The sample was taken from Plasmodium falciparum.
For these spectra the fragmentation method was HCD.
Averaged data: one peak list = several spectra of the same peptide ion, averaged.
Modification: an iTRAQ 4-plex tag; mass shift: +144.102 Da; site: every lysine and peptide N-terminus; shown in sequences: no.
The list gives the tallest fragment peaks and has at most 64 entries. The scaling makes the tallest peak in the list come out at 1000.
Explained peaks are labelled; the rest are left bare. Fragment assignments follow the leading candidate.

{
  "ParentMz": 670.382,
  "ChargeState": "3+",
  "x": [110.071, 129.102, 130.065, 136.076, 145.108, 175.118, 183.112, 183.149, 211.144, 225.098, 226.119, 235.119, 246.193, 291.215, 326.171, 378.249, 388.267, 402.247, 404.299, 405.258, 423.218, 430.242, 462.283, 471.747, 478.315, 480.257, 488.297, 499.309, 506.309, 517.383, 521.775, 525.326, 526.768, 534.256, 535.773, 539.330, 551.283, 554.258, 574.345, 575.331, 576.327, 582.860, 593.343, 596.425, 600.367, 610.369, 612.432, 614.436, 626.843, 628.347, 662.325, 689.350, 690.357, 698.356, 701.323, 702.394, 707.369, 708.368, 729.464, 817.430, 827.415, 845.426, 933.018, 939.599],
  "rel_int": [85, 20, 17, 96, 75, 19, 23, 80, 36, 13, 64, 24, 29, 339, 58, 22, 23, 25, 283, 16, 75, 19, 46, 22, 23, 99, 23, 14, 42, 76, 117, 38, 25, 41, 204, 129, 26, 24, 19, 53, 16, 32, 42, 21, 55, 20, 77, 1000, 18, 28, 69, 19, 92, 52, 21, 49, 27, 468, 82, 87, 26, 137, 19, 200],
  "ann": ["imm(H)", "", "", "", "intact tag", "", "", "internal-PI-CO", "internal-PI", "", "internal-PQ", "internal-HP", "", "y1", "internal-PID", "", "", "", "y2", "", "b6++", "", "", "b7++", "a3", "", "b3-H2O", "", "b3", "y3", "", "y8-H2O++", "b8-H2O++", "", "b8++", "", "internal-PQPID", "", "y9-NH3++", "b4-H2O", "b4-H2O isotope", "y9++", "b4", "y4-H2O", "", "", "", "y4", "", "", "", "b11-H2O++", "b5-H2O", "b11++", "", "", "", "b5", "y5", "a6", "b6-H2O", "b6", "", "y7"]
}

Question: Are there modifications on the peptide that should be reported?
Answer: None to report.

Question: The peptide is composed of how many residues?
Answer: Peptide length = 15 residues.

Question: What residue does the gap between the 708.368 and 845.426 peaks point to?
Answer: The peaks are 137.058 apart, matching histidine (H) with residue mass 137.059.

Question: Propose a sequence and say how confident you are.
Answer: FTISDHPQPIDPLLK, probability 99%